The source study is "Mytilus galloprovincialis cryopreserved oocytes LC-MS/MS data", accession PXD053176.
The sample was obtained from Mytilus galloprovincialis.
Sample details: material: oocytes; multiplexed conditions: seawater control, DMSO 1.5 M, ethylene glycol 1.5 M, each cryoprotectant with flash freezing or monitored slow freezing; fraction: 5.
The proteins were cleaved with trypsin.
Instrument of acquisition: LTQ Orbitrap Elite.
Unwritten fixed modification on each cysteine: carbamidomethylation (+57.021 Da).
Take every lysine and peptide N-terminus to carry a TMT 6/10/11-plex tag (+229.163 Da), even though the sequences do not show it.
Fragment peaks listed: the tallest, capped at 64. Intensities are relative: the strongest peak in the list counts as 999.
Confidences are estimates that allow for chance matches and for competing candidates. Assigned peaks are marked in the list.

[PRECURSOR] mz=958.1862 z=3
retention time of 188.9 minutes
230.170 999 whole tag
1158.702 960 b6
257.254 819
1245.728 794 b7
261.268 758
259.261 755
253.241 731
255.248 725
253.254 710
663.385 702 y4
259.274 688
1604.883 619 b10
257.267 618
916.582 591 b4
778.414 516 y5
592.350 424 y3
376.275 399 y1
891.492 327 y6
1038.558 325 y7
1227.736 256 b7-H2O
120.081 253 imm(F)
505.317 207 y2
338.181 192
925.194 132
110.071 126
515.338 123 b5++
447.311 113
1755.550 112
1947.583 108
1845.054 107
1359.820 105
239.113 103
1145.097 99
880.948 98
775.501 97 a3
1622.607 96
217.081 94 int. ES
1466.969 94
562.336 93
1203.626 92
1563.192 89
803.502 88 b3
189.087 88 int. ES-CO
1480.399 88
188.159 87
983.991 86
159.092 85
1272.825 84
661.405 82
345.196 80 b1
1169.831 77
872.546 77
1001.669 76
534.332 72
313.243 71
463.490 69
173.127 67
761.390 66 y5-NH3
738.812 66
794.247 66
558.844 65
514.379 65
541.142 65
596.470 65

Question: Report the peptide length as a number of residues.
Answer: A total of 19 residues.

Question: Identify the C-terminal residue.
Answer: It is lysine (K).

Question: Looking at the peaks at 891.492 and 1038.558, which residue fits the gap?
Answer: A residue mass of 147.068, that of phenylalanine (F), matches the observed gap of 147.066.

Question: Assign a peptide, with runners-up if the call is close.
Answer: DKTLLESIMDTEFLDASEK
Confidence in the match: very strong, 99%

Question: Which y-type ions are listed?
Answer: y1, y2, y3, y4, y5, y6 and y7.

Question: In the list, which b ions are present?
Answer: b1, b3, b4, b5, b6, b7 and b10.